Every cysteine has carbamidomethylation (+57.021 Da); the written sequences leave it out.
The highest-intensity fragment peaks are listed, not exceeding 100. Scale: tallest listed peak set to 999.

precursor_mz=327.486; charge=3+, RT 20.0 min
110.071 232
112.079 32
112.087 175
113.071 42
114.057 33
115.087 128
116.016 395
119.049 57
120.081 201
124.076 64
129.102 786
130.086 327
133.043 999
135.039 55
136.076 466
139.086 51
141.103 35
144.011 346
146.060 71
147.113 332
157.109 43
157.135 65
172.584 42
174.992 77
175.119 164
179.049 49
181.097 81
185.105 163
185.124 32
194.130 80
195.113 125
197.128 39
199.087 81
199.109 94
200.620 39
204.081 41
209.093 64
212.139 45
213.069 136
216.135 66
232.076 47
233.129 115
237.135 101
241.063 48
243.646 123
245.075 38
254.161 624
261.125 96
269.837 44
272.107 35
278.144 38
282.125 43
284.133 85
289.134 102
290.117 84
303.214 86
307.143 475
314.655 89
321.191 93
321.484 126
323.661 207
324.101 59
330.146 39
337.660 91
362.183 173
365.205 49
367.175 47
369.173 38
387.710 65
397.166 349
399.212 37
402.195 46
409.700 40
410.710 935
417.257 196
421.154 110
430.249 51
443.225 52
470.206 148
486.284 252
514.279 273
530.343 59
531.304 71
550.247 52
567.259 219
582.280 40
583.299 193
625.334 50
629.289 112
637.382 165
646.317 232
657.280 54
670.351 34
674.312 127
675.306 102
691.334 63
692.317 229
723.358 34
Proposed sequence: CPRPYCK
Confidence in the match: 99%
Mods: only the fixed ones
Bonds covered: 6 of 6
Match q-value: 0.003
Residues whose order the peaks leave open: none
Ions assigned:
ion	m/z
imm R-NH3	112.087
y1-H2O	129.102
y1-NH3	130.086
a1	133.043
imm Y	136.076
y1	147.113
b3-NH3++	199.087
y4++	284.133
y2-H2O	289.134
y2-NH3	290.117
y2	307.143
precursor-H2O+++	321.484
b5++	337.660
y5++	362.183
b3-NH3	397.166
y6-NH3++	402.195
y6++	410.710
int(PYC)	421.154
y3	470.206
int(PRPY)	514.279
y4	567.259
a5	646.317
b5-NH3	657.280
b5	674.312
y5	723.358

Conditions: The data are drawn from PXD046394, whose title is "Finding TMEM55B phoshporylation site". The sample was taken from Homo sapiens. Recorded for this sample: strain: U2OS; material: cells; genotype: TMEM55B wild type-GFP expression (adenovirus); extract: GFP pull-down, gel band, chymotrypsin digest. Tandem mass spectra were obtained on Orbitrap Fusion Lumos by means of HCD fragmentation.